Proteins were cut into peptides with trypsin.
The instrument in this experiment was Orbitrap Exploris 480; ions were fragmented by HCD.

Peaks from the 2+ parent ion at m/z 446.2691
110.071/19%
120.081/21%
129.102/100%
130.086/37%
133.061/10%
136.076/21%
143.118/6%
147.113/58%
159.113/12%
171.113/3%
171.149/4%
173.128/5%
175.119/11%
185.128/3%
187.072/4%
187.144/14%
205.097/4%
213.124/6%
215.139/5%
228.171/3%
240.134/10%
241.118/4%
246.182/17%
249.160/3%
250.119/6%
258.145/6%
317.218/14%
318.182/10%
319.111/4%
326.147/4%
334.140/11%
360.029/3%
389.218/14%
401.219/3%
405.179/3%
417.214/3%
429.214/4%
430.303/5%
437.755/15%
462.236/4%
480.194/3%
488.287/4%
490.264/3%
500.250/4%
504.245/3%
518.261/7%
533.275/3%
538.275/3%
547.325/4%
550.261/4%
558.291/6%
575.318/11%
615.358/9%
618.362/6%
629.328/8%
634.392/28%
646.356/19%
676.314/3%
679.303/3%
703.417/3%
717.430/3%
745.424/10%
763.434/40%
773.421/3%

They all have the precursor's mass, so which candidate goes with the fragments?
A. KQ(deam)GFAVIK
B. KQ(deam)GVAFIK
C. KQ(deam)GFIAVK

Answer: C

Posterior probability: 99%
Interpreted peaks: 129.102 is y1-H2O, 147.113 is y1, 763.434 is y7, 130.086 is y1-NH3, 634.392 is y6, 120.081 is immonium F, 646.356 is b6, 246.182 is y2, 437.755 is p-NH3++, 389.218 is int(GFIA), 317.218 is y3, 334.140 is int(Q(deam)GF), 575.318 is b5, 745.424 is b7, 240.134 is b2-H2O, 318.182 is int(GFI), 629.328 is b6-NH3, 258.145 is b2, 558.291 is b5-NH3, 618.362 is a6, 143.118 is int(AV-CO), 430.303 is y4, 462.236 is b4, 547.325 is a5, 205.097 is int(GF), 241.118 is b2-NH3, 187.072 is int(Q(deam)G), 717.430 is a7, 171.113 is int(AV), 185.128 is int(IA), 228.171 is y2-H2O